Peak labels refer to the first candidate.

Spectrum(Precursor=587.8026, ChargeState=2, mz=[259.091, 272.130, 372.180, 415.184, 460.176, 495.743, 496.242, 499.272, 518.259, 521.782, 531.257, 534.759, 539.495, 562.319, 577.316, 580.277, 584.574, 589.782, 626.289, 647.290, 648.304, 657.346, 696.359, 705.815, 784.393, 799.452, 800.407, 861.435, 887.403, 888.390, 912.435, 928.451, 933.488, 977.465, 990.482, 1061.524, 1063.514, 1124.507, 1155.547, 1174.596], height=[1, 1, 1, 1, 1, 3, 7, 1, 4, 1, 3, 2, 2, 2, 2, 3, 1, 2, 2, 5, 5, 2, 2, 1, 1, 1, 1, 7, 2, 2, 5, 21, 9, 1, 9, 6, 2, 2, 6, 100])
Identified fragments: prec = 1174.596, y(7) = 990.482, y(6) = 861.435, y(8) = 1061.524, y(5) = 647.290, y(4) = 518.259, y(8)²⁺ = 531.257, y(7)²⁺ = 495.743, b(7) = 887.403, b(5) = 657.346
Peptide: IAEK[hydroxyisobutyryl]EDDLR (prob. 85%)
Modified residues: hydroxyisobutyrylation on K4
Formula: C49H83N13O20
Monoisotopic mass: 1173.5877 Da
Cleavages seen: 6 of 8
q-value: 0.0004

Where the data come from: The sample material stems from Mus musculus. The sample: material: kidney. Protease: trypsin. The mass spectrometer was timsTOF Pro. Where isotope peaks gave a fragment's charge, it was converted to its singly charged m/z.